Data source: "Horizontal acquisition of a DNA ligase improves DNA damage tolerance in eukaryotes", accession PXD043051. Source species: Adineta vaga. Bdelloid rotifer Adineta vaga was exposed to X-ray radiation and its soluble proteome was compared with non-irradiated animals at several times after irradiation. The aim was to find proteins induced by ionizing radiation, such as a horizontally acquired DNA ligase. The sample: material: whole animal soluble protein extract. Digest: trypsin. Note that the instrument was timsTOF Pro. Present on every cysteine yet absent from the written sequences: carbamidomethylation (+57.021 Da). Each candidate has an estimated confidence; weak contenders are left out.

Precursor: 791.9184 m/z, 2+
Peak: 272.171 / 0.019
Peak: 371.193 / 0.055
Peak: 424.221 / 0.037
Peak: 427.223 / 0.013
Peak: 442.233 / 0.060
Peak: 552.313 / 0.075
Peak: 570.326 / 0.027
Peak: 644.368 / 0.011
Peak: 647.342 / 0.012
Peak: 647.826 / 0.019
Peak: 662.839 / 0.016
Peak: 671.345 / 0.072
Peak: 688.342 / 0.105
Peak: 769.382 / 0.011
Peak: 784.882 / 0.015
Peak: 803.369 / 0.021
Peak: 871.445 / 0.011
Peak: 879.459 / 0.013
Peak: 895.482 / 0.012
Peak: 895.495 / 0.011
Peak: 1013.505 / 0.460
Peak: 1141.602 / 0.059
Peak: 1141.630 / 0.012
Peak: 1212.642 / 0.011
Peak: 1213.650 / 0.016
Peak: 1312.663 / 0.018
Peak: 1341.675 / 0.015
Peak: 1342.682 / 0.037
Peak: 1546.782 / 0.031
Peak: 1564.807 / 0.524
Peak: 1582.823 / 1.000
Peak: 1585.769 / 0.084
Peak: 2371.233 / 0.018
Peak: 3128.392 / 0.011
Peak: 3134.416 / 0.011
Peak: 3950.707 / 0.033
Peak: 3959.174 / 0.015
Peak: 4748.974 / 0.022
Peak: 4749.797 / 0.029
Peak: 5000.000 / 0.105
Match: QLEAKPIDTWEPR
Probability: 99%
Alternatives: n/a
Calculated mass: 1581.8151 Da
Explained intensity: 67%
Bonds covered: 7 of 12
Residues whose order the peaks leave open: Q1-L2, P6-I7, T9-E11, P12-R13
Matched peaks: 272.171 -> y2, 371.193 -> b3, 424.221 -> b4-H2O, 442.233 -> b4, 552.313 -> b5-H2O, 570.326 -> b5, 647.826 -> b11-NH3(2+), 662.839 -> y11-NH3(2+), 671.345 -> y11(2+), 688.342 -> y5, 803.369 -> y6, 895.482 -> b8, 1013.505 -> y8, 1141.602 -> y9, 1212.642 -> y10, 1213.650 -> y10 isotope, 1341.675 -> y11, 1582.823 -> precursor